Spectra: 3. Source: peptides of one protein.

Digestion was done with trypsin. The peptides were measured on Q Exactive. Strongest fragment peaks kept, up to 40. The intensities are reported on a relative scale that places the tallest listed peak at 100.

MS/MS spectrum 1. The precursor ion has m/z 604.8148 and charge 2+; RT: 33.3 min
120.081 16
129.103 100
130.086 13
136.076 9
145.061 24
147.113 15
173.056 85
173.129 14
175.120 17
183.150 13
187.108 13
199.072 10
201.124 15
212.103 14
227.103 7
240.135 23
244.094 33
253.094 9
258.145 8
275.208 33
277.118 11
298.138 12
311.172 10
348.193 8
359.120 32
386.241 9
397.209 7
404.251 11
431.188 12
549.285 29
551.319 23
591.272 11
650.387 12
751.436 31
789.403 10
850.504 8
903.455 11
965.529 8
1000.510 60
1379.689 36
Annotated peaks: F immonium 120.081, y1-H2O 129.103, y1-NH3 130.086, a2 145.061, y1 147.113, b2 173.056, int(VT-CO) 173.129, int(VT) 201.124, int(EK-H2O) 240.135, b3 244.094, int(EK) 258.145, y2 275.208, int(FE) 277.118, int(TVF) 348.193, b4 359.120, y3-H2O 386.241, y3 404.251, y4 551.319, y5 650.387, y6 751.436, y7 850.504, y8 965.529
Match: DGADVTVFEKK, 99%

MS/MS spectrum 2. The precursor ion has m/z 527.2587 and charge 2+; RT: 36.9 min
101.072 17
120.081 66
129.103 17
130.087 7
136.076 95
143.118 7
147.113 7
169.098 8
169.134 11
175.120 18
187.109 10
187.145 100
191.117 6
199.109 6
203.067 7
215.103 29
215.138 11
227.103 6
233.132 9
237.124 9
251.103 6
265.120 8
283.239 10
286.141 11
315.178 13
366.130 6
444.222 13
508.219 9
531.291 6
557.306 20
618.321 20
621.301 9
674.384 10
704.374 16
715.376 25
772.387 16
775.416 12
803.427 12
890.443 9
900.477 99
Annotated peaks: F immonium 120.081, y1 175.120, a2 187.109, b2 215.103, b3 286.141, y3-CH4SO 315.178, y4-CH4SO 444.222, y4 508.219, y5-CH4SO 557.306, y5 621.301, y6-CH4SO 704.374, y7-CH4SO 775.416, y8-CH4SO 890.443
Match: VDAFIEGM[Oxidation]R, 99%

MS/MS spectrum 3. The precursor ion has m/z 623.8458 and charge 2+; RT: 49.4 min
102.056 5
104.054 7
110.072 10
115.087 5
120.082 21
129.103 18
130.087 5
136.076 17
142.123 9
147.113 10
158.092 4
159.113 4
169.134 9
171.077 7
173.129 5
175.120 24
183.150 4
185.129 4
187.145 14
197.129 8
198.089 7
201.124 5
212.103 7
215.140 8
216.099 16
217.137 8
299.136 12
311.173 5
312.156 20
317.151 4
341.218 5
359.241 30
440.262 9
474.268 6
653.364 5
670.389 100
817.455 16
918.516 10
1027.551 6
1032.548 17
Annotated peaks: F immonium 120.082, y1-NH3 158.092, y1 175.120, int(IA) 185.129, a2 187.145, b2-H2O 197.129, int(TN-H2O) 198.089, b2 215.140, int(TN) 216.099, b3-H2O 311.173, b3-NH3 312.156, y3 359.241, y4 474.268, y6-NH3 653.364, y6 670.389, y7 817.455, y8 918.516, y9 1032.548
Match: ITNTFPVDIAR, 99%

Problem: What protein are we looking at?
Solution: 4Fe-4S ferredoxin-type domain-containing protein (HMPREF9195_02062, A0AA87TFS3, Treponema medium).

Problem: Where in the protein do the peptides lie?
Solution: VDAFIEGMR (162-170), ITNTFPVDIAR (303-313), DGADVTVFEKK (561-571).

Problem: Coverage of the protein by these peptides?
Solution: That is 31 of 1009 residues, so 3%.